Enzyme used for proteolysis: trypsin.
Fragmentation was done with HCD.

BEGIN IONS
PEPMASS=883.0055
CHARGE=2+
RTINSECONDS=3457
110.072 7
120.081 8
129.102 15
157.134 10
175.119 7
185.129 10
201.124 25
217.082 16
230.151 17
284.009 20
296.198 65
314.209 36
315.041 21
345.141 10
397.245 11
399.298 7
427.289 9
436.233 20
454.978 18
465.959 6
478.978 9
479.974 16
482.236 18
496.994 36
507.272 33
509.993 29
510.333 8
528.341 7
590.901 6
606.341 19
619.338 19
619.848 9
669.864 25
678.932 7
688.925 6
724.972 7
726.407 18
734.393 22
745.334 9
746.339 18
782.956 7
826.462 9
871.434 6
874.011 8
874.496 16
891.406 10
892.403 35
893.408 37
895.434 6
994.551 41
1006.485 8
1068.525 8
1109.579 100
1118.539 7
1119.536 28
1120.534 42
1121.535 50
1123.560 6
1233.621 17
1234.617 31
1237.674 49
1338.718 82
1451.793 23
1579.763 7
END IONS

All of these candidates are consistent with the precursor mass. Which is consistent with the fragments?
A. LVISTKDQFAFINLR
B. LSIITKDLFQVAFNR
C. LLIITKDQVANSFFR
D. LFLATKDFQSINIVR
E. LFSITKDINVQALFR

Choose B, LSIITKDLFQVAFNR. Matched fragment ions of the b and y series: 2 for A, 19 for B, 2 for C, 2 for D and 2 for E.

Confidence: 0.99
Labelled peaks: 120.081 imm. F | 175.119 y1+ | 201.124 b2+ | 230.151 int TK | 296.198 b3-H2O+ | 314.209 b3+ | 399.298 a4+ | 427.289 b4+ | 436.233 y3+ | 507.272 y4+ | 510.333 b5-H2O+ | 528.341 b5+ | 606.341 y5+ | 619.338 y10++ | 669.864 y11++ | 726.407 y12++ | 734.393 y6+ | 782.956 y13++ | 826.462 y14++ | 874.011 parent-H2O++ | 874.496 parent-NH3++ | 994.551 y8+ | 1109.579 y9+ | 1237.674 y10+ | 1338.718 y11+ | 1451.793 y12+